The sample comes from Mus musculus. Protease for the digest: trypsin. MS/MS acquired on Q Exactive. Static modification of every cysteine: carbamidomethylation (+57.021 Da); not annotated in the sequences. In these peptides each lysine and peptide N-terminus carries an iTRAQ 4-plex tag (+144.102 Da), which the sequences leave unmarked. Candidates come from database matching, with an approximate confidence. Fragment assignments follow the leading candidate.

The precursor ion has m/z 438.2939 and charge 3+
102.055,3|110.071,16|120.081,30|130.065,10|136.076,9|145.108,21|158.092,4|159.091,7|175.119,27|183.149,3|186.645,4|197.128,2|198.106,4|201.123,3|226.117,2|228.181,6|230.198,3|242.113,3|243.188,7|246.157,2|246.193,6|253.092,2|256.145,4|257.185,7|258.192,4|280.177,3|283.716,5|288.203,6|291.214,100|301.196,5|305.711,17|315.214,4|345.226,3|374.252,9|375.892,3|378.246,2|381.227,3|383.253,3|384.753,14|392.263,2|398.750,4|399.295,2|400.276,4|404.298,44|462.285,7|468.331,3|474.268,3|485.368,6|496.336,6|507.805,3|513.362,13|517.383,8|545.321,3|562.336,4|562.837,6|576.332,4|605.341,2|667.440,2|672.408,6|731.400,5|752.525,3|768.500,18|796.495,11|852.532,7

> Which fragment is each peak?
291.214 is y1; 404.298 is y2; 145.108 is tag ion; 768.500 is a5; 305.711 is b4²⁺; 513.362 is b3; 796.495 is b5; 517.383 is y3; 159.091 is imm W; 257.185 is b3²⁺; 485.368 is a3; 496.336 is b3-NH3; 398.750 is b5²⁺; 400.276 is b2; 383.253 is b2-NH3

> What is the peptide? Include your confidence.
RVLPWILK, probability 0.99

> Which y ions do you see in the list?
y1, y2 and y3.

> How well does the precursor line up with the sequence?
The calculated m/z comes out at 438.2951, for an error of -2.7 ppm.

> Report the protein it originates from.
Ovochymase-2 (Ovch2, Q7M761), residues 289 to 296.

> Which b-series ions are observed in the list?
b2, b3, b4 and b5.